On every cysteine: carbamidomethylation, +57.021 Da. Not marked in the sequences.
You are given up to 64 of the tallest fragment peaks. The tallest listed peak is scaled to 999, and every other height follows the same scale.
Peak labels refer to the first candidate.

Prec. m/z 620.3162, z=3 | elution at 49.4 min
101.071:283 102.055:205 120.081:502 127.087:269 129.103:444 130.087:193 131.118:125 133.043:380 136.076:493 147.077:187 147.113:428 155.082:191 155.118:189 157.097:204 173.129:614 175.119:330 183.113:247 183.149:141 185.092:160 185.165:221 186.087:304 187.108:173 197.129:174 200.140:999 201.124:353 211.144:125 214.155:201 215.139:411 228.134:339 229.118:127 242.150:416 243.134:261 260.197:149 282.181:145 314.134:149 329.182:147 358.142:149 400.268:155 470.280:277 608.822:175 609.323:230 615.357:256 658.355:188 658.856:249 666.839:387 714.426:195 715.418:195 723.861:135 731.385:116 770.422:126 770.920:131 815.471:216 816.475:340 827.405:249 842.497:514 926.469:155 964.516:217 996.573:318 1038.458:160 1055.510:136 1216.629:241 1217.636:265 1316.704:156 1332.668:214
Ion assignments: 200.140 = a(2) | 129.103 = y(1)-18 | 147.113 = y(1) | 666.839 = y(11)^2 | 228.134 = b(2) | 101.071 = immonium Q | 1332.668 = y(11) | 102.055 = immonium E | 130.087 = y(1)-17 | 260.197 = y(2) | 723.861 = y(12)^2
Peptide: NLGQNPTEEEIKDMIK 0.90
Modifications: none | Calculated monoisotopic mass: 1857.9142 Da | Mass error: +6.7 ppm | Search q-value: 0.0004
Likely also present: VSIQIVGDDLTVTNPKR, 3+, precursor 619.02. Ions: 175.119 = y(1) | 187.108 = b(2) | 400.268 = y(3) | 615.357 = y(5) | 714.426 = y(6) | 815.471 = y(7)

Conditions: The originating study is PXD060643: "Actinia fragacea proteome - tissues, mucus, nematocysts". Organism(s): Actinia fragacea. Conditions of this sample: extract: SDT buffer protein extract, trypsin digest. Enzyme used for proteolysis: trypsin. Spectra from Q Exactive HF, fragmentation method HCD.